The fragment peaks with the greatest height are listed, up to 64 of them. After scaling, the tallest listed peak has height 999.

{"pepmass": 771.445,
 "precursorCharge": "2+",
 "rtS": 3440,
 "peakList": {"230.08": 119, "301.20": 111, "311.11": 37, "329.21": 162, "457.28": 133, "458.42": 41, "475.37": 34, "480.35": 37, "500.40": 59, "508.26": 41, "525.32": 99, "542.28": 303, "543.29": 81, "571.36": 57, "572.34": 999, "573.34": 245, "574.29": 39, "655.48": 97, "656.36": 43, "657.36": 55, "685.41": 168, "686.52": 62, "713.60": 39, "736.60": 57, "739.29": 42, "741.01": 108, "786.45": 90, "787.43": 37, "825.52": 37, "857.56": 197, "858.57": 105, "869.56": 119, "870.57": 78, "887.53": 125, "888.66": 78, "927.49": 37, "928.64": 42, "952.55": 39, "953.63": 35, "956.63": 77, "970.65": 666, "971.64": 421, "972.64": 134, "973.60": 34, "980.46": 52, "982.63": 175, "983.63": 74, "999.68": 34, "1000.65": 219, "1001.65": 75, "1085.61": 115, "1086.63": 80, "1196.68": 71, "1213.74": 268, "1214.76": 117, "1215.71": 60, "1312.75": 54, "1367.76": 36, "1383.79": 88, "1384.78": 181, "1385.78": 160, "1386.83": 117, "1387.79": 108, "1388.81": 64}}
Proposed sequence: [+229.1629]-VQDITTLPNVGR - 99%
PTMs: a TMT 6/10/11-plex tag on the N-terminus
Formula: C64[13C]4H117N18[15N]O21
Theoretical neutral mass: 1540.8776 Da
Share of listed intensity explained: 73%
Bonds covered: 8 of 11
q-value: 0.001
Protein match: Acetolactate synthase small subunit (PCAL00307_LOCUS11633, A0A7S4E852)
Position in protein: 73-84
Species: Pelagomonas calceolata
Assigned peaks: b3 (572.34) | y9 (970.65) | y9 M+1 (971.64) | y5 (542.28) | y11 (1213.74) | b3 M+1 (573.34) | b7 (1000.65) | y8 (857.56) | b7-18 (982.63) | b4 (685.41) | b1 (329.21) | b2 (457.28) | b6 (887.53) | b6-18 (869.56) | y11 M+1 (1214.76) | y10 (1085.61) | a1 (301.20) | y8 M+1 (858.57) | y5-17 (525.32) | y6 (655.48) | b5 (786.45) | y5 M+1 (543.29) | y10 M+1 (1086.63) | b6 M+1 (888.66) | b7 M+1 (1001.65) | y11-17 (1196.68) | b4 M+1 (686.52) | a4 (657.36) | y6 M+1 (656.36) | b2 M+1 (458.42) | y9-18 (952.55) | b5 M+1 (787.43) | b11 (1367.76)

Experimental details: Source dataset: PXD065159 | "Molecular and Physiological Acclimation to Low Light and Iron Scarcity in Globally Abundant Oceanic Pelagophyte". Organism: Pelagomonas calceolata. Conditions of this sample: strain: CCMP1756; material: cells; medium: Aquil synthetic seawater; mixed conditions: iron replete, deplete and resupply at high and low light, day and night, plus pooled reference; fraction: 10. The proteins underwent trypsin digestion. MS/MS on LTQ Orbitrap Velos, fragmentation by CID. The fragment scans are low resolution (about ±0.5 m/z).